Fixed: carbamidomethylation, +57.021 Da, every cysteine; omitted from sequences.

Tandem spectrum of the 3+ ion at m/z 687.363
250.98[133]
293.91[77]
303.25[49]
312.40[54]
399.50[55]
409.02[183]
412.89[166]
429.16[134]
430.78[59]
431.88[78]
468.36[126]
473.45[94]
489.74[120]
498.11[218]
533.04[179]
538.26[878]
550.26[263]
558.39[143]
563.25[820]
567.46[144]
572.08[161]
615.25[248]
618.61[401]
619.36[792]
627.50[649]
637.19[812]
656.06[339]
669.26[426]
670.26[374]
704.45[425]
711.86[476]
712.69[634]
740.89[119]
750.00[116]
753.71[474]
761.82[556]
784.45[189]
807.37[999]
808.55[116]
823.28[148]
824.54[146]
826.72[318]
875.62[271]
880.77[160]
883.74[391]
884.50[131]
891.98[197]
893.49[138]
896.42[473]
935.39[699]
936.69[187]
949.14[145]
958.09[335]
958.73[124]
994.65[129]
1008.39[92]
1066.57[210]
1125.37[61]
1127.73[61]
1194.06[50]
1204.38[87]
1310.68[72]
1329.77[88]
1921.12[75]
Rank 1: [Delta:H(2)C(2)]-LKLEAELGNMQGLVEDFK - 55%
Assignments: 293.91 y2; 409.02 y3; 431.88 b8-H2O(2+); 468.36 y8(2+); 498.11 b9(2+); 538.26 y4; 563.25 b10(2+); 619.36 y11(2+); 627.50 b11(2+); 637.19 y5; 656.06 b12(2+); 712.69 b13(2+); 761.82 b14(2+); 807.37 y7; 808.55 y7 13C; 823.28 b7; 826.72 b15(2+); 883.74 b16(2+); 935.39 y8; 994.65 b9; 1066.57 y9; 1125.37 b10; 1310.68 b12; 1921.12 y17

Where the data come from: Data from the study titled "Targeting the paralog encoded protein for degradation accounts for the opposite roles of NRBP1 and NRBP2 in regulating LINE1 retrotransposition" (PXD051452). Source species: Homo sapiens. The sample: strain: MCF-7; material: cells; extract: immunoprecipitate, in-gel trypsin digest. Proteolysis: trypsin. MS2 resolution: low (0.5 m/z tolerance).